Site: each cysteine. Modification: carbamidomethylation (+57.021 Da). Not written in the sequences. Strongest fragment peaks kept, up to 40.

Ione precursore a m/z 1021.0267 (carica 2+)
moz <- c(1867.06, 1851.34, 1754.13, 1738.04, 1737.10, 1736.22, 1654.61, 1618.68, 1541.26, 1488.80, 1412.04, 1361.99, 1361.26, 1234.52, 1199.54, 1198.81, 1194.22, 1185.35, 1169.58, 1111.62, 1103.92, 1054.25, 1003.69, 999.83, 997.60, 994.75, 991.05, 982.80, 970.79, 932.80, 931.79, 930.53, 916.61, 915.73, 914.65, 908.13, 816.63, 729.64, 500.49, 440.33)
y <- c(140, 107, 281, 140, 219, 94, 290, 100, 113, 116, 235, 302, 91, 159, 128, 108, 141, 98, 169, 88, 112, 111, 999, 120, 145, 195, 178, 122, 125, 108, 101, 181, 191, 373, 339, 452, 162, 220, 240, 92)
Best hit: [Delta:H(2)C(2)]-IWNLNENSNGGSTQLVLR (90%)
PTMs: an acetaldehyde adduct on the N-terminus
Share of listed intensity explained: 18%
Cleavages seen: 8 of 17
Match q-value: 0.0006
Residues the ladder does not order: I1-N3, N5-S8, T13-Q14, L15-L17
Peak annotations: y4 500.49, y6 729.64, y9 930.53, y7 816.63, b8 997.60, b17 1867.06, y14 1488.80, b3 440.33, b9 1111.62

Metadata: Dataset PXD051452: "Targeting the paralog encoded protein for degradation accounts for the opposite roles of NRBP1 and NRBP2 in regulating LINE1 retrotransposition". Organism(s): Homo sapiens. Experimental condition: strain: MCF-7; material: cells; extract: immunoprecipitate, in-gel trypsin digest. Digestion was done with trypsin. Low-resolution MS/MS; allow 0.5 m/z on fragment masses.